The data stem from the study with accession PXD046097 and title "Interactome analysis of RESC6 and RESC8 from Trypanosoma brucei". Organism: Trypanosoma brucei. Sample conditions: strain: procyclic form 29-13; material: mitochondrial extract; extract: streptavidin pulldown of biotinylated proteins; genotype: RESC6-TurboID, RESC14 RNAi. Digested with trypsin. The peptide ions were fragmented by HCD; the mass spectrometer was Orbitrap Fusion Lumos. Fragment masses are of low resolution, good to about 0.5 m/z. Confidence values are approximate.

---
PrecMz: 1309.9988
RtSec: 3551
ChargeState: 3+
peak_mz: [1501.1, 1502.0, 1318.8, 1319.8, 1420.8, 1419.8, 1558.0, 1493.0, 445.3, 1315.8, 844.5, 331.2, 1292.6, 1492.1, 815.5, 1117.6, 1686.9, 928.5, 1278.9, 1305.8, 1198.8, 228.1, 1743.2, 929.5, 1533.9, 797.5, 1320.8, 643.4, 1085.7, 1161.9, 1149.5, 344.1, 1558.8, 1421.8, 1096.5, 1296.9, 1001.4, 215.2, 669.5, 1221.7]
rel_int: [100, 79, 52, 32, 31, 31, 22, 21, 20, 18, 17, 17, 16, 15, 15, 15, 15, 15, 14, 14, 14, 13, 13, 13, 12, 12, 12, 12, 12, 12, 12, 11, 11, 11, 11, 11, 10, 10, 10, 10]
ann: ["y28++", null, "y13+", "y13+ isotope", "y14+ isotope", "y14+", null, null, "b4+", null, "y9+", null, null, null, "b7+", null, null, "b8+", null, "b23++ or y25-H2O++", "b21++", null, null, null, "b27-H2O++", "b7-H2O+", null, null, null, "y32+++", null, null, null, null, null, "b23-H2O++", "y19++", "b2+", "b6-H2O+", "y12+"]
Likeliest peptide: TLTEIEQLPFQSTHNTSDESHITPYTLGSVAAGVQR
Reliability: probable
PTMs: none
Formula: C170H267N47O60
Error: +11.7 ppm
Bond coverage: 10 of 35
Source protein: Enoyl-CoA hydratase/isomerase domain-containing protein (Tb11.01.1910, Q383R4)
Species: Trypanosoma brucei
Observed mass: 3926.975 Da
Stretches of unproven order: T1-L2, T3-E4, I5-Q7, P9-S17, D18-H21, Y25-L27, G28-R36